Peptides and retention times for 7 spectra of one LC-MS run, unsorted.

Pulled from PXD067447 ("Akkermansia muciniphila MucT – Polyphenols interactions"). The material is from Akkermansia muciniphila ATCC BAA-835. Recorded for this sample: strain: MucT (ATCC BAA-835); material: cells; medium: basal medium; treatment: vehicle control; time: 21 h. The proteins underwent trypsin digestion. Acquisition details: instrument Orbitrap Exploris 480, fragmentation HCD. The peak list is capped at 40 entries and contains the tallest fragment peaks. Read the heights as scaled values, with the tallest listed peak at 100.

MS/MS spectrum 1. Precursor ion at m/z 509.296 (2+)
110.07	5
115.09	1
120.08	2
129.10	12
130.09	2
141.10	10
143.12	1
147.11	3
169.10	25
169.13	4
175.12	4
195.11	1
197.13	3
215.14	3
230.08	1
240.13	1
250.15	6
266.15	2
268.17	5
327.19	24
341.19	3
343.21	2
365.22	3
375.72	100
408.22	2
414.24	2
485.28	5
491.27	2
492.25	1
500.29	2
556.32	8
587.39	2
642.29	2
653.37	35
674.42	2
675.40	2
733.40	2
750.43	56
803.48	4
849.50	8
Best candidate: APVPPAAAPAR [near certain]
What each peak is: 141.10 [a2+] | 169.10 [b2+] | 169.13 [internal-PV-CO] | 175.12 [y1+] | 195.11 [internal-PP] | 197.13 [internal-PV] | 240.13 [internal-PAA] | 250.15 [b3-H2O+] | 266.15 [internal-PPA] | 268.17 [b3+] | 327.19 [y7++] | 343.21 [y3+] | 365.22 [b4+] | 375.72 [y8++] | 408.22 [internal-PPAAA] | 414.24 [y4+] | 485.28 [y5+] | 500.29 [p-H2O++] | 556.32 [y6+] | 653.37 [y7+] | 733.40 [y8-NH3+] | 750.43 [y8+] | 849.50 [y9+]
Recorded at 11.6 min

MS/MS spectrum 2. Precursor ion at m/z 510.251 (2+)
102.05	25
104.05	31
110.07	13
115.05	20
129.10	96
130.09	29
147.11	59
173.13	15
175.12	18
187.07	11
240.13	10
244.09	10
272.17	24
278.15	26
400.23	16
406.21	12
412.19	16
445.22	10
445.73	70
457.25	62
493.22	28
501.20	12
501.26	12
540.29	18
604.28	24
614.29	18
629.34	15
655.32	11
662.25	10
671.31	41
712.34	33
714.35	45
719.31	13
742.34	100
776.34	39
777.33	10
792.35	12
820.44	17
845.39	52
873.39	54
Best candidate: ARGEAEGAMK [near certain]
What each peak is: 102.05 [immonium E] | 104.05 [immonium M] | 129.10 [y1-H2O+] | 130.09 [y1-NH3+] | 147.11 [y1+] | 278.15 [y2+] | 406.21 [y4+] | 614.29 [b6+] | 671.31 [b7+] | 714.35 [a8+] | 742.34 [b8+] | 792.35 [y8+] | 845.39 [a9+] | 873.39 [b9+]
Recorded at 7.2 min

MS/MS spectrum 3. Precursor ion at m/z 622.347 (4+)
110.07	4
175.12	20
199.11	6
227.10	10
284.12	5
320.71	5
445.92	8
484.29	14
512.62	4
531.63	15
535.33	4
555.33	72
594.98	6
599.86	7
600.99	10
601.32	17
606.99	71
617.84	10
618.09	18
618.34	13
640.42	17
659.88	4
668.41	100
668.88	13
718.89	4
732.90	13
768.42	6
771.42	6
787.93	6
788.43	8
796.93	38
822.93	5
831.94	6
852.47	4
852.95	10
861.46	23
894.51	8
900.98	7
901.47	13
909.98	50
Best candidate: VRIDAIPEGAEHEQIREIVRR [near certain]
What each peak is: 110.07 [immonium H] | 175.12 [y1+] | 199.11 [internal-PE-CO] | 227.10 [internal-PE] | 284.12 [internal-PEG] | 445.92 [y10+++] | 484.29 [b4+] | 512.62 [y12+++] | 531.63 [y13+++] | 535.33 [y8++] | 555.33 [b5+] | 599.86 [y9++] | 606.99 [y15+++] | 617.84 [p-H2O++++] | 618.09 [p-NH3++++] | 618.34 [p-NH3++++ iso1] | 640.42 [a6+] | 659.88 [y10-NH3++] | 668.41 [b6+] | 732.90 [y11++] | 768.42 [y12++] | 771.42 [b20+++] | 787.93 [y13-H2O++] | 788.43 [y13-NH3++] | 796.93 [y13++] | 852.95 [y14-NH3++] | 861.46 [y14++] | 894.51 [b8+] | 900.98 [y15-H2O++] | 901.47 [y15-NH3++] | 909.98 [y15++]
Recorded at 22.9 min

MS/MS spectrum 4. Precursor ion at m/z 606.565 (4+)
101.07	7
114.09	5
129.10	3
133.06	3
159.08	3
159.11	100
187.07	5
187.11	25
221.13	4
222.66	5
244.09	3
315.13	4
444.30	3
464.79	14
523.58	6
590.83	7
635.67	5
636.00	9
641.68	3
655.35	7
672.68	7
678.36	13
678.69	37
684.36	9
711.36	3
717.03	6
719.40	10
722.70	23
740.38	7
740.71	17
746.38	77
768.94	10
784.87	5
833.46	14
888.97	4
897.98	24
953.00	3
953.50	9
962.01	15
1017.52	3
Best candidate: SVADQQEEVKEHDQKIDRLR [near certain]
What each peak is: 101.07 [immonium Q] | 159.11 [a2+] | 187.11 [b2+] | 222.66 [y3++] | 244.09 [internal-DQ] | 315.13 [internal-ADQ] | 444.30 [y3+] | 464.79 [y7++] | 590.83 [y9++] | 641.68 [y15+++] | 655.35 [y10++] | 684.36 [y16+++] | 719.40 [y11++] | 722.70 [y17+++] | 746.38 [y18+++] | 768.94 [y12++] | 833.46 [y13++] | 888.97 [y14-H2O++] | 897.98 [y14++] | 953.00 [y15-H2O++] | 953.50 [y15-NH3++] | 962.01 [y15++] | 1017.52 [y16-NH3++]
Recorded at 13.2 min

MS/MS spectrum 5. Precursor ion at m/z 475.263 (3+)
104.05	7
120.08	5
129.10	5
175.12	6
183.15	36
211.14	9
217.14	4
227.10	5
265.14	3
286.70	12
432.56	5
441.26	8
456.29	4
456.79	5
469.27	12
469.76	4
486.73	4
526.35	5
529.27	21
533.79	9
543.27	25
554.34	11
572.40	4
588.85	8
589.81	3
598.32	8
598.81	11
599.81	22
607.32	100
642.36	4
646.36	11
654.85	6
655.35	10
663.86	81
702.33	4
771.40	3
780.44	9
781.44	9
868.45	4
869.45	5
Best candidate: PLFESYDRRIK [near certain]
What each peak is: 120.08 [immonium F] | 129.10 [y1-H2O+] | 183.15 [a2+] | 211.14 [b2+] | 286.70 [y4++] | 469.27 [y7++] | 533.79 [y8++] | 572.40 [y4+] | 598.81 [y9-NH3++] | 607.32 [y9++] | 654.85 [y10-H2O++] | 655.35 [y10-NH3++] | 663.86 [y10++]
Probably co-isolated: VRGQIPELPQER [z=3] - 175.12 [y1+] | 441.26 [b4+] | 529.27 [y4+] | 554.34 [b5+] | 642.36 [y5+] | 771.40 [y6+] | 780.44 [b7+] | 868.45 [y7+]
Recorded at 20.4 min

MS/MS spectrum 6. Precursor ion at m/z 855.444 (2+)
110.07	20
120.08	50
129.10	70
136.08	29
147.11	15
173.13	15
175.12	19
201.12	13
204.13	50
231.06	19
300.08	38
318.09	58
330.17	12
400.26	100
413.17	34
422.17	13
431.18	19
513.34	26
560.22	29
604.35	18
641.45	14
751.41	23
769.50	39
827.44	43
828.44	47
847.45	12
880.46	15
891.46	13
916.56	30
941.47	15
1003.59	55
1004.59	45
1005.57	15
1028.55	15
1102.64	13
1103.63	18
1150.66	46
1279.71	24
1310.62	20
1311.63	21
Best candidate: DDSLEFSFGAKLPVGK [near certain]
What each peak is: 120.08 [immonium F] | 129.10 [y1-H2O+] | 147.11 [y1+] | 173.13 [internal-SL-CO] | 201.12 [internal-SL] | 204.13 [y2+] | 231.06 [b2+] | 300.08 [b3-H2O+] | 318.09 [b3+] | 330.17 [internal-SLE] | 400.26 [y4+] | 413.17 [b4-H2O+] | 431.18 [b4+] | 513.34 [y5+] | 560.22 [b5+] | 769.50 [y8+] | 916.56 [y9+] | 1003.59 [y10+] | 1150.66 [y11+] | 1279.71 [y12+] | 1310.62 [b12+] | 1311.63 [b12+ iso1]
Recorded at 35.0 min

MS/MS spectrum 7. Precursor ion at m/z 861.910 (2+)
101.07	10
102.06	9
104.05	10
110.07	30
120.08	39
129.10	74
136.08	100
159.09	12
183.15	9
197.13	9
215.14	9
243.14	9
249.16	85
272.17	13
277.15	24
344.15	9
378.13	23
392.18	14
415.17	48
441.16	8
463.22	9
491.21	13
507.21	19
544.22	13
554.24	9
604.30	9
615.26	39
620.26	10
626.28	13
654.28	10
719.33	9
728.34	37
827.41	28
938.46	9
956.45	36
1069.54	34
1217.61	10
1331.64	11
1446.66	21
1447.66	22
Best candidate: YLDDFLEVIAEHCGV [near certain]
What each peak is: 102.06 [immonium E] | 110.07 [immonium H] | 120.08 [immonium F] | 136.08 [immonium Y] | 249.16 [a2+] | 277.15 [b2+] | 344.15 [internal-LDD] | 378.13 [internal-DDF] | 392.18 [b3+] | 415.17 [y4+] | 441.16 [internal-AEHC] | 491.21 [internal-LDDF] | 507.21 [b4+] | 544.22 [y5+] | 615.26 [y6+] | 626.28 [a5+] | 654.28 [b5+] | 728.34 [y7+] | 827.41 [y8+] | 938.46 [y9-H2O+] | 956.45 [y9+] | 1069.54 [y10+] | 1331.64 [y12+] | 1446.66 [y13+] | 1447.66 [y13+ iso1]
Recorded at 56.7 min